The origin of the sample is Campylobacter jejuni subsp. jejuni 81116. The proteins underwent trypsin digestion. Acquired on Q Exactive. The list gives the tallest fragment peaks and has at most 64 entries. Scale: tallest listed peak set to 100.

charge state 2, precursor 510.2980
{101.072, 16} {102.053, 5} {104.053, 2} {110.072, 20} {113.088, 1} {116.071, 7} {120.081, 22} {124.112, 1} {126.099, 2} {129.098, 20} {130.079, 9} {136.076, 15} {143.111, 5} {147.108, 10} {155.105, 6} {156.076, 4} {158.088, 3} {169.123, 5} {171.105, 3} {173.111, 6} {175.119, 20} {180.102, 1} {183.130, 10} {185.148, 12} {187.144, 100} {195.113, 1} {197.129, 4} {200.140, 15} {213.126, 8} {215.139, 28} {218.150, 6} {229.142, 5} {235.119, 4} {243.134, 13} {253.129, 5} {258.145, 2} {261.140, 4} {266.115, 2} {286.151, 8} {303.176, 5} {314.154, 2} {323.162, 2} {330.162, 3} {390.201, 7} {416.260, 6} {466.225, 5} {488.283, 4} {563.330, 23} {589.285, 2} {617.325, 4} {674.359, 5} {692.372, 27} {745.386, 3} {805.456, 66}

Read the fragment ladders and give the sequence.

A precursor at m/z 510.2980 with charge 2+ means a neutral mass of 1018.581 Da.

Start at 19.018 (water plus a proton) and follow the y series from the C-terminus:
y1 175.119: +156.101 = R
y2 303.176: +128.057 = Q
y3 416.260: +113.084 = L/I
y4 563.330: +147.070 = F
y5 692.372: +129.042 = E
y6 805.456: +113.084 = L/I
Going from the last y ion to the whole peptide (MH+): 214.13 = a gap (could be L/I + T, in either order)

Putting the steps together: {214.13}LEFLQR. This is not a full sequence. Any L could be I.

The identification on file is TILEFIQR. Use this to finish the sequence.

TI weighs 214.132, for the gap of 214.13.
The whole peptide comes to 1018.581 Da, against 1018.581 measured.

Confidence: 99%
Annotation:
a2: 187.144
y6: 805.456
b2: 215.139
y5: 692.372
y4: 563.330
F immonium: 120.081
y1: 175.119
Q immonium: 101.072
LE internal: 243.134
y2-NH3: 286.151
LEF internal: 390.201
y3: 416.260
y2: 303.176
y5-H2O: 674.359
b2-H2O: 197.129